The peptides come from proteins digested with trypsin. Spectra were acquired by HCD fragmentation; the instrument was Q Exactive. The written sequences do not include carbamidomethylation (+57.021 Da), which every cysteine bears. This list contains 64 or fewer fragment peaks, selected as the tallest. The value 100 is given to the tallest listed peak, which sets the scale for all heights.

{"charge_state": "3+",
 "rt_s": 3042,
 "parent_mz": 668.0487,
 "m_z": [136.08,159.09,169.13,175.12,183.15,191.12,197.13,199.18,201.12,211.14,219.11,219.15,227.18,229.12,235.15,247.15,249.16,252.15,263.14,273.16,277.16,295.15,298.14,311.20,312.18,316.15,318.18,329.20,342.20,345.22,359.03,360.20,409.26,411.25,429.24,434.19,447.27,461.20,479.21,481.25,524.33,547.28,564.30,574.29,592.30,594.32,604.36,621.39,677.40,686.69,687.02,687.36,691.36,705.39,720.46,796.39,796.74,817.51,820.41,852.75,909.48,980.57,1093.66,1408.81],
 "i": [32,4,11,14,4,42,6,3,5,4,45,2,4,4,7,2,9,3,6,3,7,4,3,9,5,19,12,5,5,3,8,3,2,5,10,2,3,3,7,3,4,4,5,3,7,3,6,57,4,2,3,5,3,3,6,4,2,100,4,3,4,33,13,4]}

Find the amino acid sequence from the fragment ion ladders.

For the precursor at m/z 668.0487 in charge state 3+, the neutral mass is 2001.124 Da.

Series: y; read from: C-terminus; start: water plus a proton (19.018):
y1 175.12: +156.10 = R
y2 312.18: +137.06 = H
y3 411.25: +99.07 = V
y4 524.33: +113.08 = L/I
y5 621.39: +97.06 = P
y6 720.46: +99.07 = V
y7 817.51: +97.05 = P
y8 980.57: +163.06 = Y
y9 1093.66: +113.09 = L/I
y(n) 1408.81: +315.15 = an open gap
Going from the last y ion to the whole peptide (MH+): 593.32 = an open gap

b ladder as read from the N-terminus, with a proton (1.007) as the base:
b2 219.11: +218.10 = maybe A + F; order not shown
b3 318.18: +99.07 = V
b4 481.25: +163.07 = Y
b5 594.32: +113.07 = L/I
b7 796.39: +202.07 = maybe A + M, or D + S; order not shown
b8 909.48: +113.09 = L/I

Sequence with mass gaps: {218.10}VYL{202.07}LLYPVPLVHR. L is written for L/I.

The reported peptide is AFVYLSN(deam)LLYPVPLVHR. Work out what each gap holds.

Gap 218.10 -> AF (218.106)
Gap 202.07 -> SN(deam) (202.059)
Calculated mass 2001.109 Da; observed 2001.124 Da.

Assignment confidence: 95%
Peak identities:
ion	m/z
y1	175.12
y2	312.18
y3	411.25
y4	524.33
y5	621.39
y5 2+	311.20
y6	720.46
y7	817.51
y7 2+	409.26
y8	980.57
y9	1093.66
y12	1408.81
b2	219.11
b3	318.18
b4	481.25
b5	594.32
b7	796.39
b8	909.48
y2-NH3	295.15
y5-NH3	604.36
a2	191.12
int(PV-CO)	169.13
int(PL-CO)	183.15
int(PV)	197.13
int(LL-CO)	199.18
int(LS)	201.12
int(PL)	211.14
int(FV-CO)	219.15
int(LL)	227.18
int(N(deam)L)	229.12
int(VY-CO)	235.15
int(FV)	247.15
int(YL-CO)	249.16
int(VY)	263.14
int(YL)	277.16
int(LSN(deam)-H2O)	298.14
int(LSN(deam))	316.15
int(N(deam)LL)	342.20
int(YPV)	360.20
int(LSN(deam)L)	429.24
int(PLVH)	447.27
int(YLSN(deam))	479.21
immonium Y	136.08